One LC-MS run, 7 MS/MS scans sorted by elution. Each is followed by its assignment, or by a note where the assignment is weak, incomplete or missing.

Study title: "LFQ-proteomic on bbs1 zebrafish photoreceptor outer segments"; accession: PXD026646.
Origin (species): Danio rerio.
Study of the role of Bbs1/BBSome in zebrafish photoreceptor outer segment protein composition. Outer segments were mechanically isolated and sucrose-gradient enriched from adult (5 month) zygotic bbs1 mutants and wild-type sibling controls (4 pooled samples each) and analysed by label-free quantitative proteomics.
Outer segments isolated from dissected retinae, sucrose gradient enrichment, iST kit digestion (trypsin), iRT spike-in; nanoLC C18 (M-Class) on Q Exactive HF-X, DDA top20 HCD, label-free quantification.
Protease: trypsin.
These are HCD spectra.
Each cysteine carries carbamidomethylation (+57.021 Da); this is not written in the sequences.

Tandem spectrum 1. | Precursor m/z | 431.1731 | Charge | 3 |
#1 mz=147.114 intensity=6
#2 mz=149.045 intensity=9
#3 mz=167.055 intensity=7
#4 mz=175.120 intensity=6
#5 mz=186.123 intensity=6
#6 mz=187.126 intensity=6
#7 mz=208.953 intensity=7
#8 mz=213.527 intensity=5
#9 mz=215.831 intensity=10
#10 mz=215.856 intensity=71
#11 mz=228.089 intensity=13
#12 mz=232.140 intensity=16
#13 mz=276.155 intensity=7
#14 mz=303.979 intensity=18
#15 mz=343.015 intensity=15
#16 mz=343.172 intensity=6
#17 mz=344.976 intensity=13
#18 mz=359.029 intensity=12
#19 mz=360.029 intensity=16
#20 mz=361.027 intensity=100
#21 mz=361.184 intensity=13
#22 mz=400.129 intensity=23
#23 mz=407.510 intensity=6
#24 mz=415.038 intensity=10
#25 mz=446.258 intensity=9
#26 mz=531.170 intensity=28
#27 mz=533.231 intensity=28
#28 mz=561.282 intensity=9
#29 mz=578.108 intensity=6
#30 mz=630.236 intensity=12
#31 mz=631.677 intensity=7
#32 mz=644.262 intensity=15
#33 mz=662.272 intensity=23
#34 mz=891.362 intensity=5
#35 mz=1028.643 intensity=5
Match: HM(ox)DMVEGDEGR
Estimated confidence: 0.95
Alternative assignments: none
Explained peaks:
175.120: y_1
232.140: y_2
343.172: y_3-H2O
361.184: y_3
400.129: b_3
531.170: b_4
533.231: y_5
630.236: b_5
644.262: y_6-H2O
662.272: y_6

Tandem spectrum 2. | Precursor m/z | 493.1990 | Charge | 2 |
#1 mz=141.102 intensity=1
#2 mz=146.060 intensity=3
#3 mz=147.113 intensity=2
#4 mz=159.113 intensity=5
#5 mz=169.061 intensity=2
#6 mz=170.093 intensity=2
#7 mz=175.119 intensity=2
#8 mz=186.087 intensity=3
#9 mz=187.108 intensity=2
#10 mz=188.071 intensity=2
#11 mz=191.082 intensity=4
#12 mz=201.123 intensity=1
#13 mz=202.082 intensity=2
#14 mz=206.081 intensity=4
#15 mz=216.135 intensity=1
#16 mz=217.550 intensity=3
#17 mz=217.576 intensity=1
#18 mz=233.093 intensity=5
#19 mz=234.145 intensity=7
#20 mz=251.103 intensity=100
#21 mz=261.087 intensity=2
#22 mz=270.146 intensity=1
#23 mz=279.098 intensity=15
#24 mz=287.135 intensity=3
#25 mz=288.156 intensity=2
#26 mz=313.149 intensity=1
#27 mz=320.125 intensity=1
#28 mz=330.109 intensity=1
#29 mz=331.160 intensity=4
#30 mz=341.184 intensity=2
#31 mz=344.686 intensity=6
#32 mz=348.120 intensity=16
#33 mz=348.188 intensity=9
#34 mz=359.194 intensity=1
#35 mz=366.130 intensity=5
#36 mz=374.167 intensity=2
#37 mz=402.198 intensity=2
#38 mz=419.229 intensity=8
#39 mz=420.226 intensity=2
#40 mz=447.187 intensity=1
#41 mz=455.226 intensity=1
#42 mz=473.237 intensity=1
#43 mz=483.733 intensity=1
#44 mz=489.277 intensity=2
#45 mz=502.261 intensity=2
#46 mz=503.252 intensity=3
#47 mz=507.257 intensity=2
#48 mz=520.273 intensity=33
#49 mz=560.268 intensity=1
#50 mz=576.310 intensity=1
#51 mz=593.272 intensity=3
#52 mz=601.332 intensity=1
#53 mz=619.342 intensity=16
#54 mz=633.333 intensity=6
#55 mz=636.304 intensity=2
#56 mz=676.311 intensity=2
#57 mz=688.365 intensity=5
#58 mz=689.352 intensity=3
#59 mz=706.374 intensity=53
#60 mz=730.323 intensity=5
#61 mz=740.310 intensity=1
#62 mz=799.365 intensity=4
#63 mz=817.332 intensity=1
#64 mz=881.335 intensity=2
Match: NMM(ox)MESAR
Estimated confidence: 0.80
Alternative assignments: NMMM(ox)ESAR (0.05)
Same sequence; the site is what is uncertain.
Explained peaks (first sequence):
175.119: y_1
593.272: y_5
676.311: y_6-CH4SO
740.310: y_6
Probable co-eluting peptide: DYSVTANSK (2+, m/z 492.74): y_1 147.113, y_2 234.145, b_2 279.098, y_3 348.188, b_3 366.130, y_5 520.273, y_6 619.342, y_7 706.374

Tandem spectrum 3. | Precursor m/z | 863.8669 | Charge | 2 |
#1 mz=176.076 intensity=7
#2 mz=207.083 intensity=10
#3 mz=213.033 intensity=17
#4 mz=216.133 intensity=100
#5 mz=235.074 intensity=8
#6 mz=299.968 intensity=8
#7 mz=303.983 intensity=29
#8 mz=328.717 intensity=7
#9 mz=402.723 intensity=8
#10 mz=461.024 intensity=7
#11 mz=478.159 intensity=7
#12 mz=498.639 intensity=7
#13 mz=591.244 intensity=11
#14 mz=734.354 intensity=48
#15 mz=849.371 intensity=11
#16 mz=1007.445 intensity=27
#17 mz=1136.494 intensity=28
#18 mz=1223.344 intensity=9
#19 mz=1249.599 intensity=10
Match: M(ox)SENLESADPSMTGNK
Estimated confidence: 0.90
Alternative assignments: none
Explained peaks:
207.083: a_2
235.074: b_2
478.159: b_4
591.244: b_5
734.354: y_7
849.371: y_8
1007.445: y_10
1136.494: y_11

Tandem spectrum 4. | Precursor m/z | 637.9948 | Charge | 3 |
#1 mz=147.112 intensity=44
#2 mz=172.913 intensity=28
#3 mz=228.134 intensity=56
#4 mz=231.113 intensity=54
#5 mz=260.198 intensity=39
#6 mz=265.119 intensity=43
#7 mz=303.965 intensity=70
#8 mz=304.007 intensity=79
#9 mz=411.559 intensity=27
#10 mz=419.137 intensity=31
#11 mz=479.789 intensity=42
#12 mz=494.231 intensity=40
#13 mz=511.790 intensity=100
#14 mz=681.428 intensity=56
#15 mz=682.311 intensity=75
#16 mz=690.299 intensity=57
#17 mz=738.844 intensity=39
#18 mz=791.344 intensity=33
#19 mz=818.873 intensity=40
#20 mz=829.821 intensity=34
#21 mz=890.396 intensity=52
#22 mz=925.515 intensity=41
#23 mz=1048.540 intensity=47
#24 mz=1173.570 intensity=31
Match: YEM(ox)LHVTPPM(ox)GPPAVLK
Estimated confidence: 0.90
Alternative assignments: none
Explained peaks:
147.112: y_1
260.198: y_2
265.119: a_2
479.789: y_10-CH4SO++
494.231: b_8++
511.790: y_10++
681.428: y_7
690.299: b_5
890.396: b_7
925.515: y_9

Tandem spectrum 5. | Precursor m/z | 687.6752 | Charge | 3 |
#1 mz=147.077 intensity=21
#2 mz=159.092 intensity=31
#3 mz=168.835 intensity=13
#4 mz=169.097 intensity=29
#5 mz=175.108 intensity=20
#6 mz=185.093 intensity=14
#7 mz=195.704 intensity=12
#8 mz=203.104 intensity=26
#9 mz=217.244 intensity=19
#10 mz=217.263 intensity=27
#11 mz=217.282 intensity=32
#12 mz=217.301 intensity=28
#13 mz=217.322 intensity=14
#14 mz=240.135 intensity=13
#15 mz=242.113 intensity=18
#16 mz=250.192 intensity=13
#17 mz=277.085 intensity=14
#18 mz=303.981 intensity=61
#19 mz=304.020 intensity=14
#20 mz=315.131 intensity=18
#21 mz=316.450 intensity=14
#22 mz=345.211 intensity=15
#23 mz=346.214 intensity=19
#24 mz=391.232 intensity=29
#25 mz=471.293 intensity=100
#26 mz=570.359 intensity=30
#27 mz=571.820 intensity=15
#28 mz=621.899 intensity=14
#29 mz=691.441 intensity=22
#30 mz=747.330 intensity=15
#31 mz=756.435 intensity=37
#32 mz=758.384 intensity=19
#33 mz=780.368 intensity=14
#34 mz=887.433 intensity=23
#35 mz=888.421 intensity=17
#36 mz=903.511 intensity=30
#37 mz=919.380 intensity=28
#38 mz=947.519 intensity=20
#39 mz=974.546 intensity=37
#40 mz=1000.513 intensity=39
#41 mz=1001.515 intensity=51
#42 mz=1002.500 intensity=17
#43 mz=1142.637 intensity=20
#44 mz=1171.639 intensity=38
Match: QTVM(ox)EGQEPAAFWVPLGGK
Estimated confidence: 0.90
Alternative assignments: none
Explained peaks:
159.092: imm. W
240.135: internal PAA
315.131: internal EGQ
471.293: y_5
570.359: y_6
571.820: y_11++
756.435: y_7
903.511: y_8
919.380: b_8
974.546: y_9
1142.637: y_11

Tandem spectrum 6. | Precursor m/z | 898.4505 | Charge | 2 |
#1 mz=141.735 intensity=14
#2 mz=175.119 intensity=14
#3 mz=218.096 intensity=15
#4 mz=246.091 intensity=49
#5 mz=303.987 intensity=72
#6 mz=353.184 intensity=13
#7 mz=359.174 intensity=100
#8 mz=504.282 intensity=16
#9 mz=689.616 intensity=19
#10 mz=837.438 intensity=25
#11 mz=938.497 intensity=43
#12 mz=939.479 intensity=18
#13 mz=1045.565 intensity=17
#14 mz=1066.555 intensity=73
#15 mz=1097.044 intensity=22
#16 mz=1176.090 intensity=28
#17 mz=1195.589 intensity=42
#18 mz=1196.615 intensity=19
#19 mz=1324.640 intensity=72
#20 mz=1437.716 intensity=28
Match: NMLLEEGATGLYDTIR
Estimated confidence: 0.99
Alternative assignments: none
Explained peaks:
175.119: y_1
218.096: a_2
246.091: b_2
359.174: b_3
504.282: y_4
837.438: y_7
938.497: y_8
1066.555: y_10
1195.589: y_11
1324.640: y_12
1437.716: y_13

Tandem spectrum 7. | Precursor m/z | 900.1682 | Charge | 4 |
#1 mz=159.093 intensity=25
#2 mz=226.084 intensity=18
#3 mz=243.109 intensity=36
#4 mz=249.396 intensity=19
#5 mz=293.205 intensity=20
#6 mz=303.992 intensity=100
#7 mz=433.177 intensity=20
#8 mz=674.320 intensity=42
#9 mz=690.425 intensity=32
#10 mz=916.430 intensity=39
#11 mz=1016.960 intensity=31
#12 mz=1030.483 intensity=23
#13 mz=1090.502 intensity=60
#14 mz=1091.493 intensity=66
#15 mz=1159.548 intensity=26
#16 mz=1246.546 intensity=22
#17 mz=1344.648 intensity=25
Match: NQLQDM(ox)AVSTGGTVFGDEAM(ox)GLALEDIQAHDFGK
Estimated confidence: 0.60
Alternative assignments: none of these (0.40)
Explained peaks:
226.084: b_2-NH3
243.109: b_2
433.177: internal DM(ox)AV
674.320: y_6
916.430: b_8
1016.960: y_19++
1030.483: y_9
1090.502: y_20++
1159.548: y_10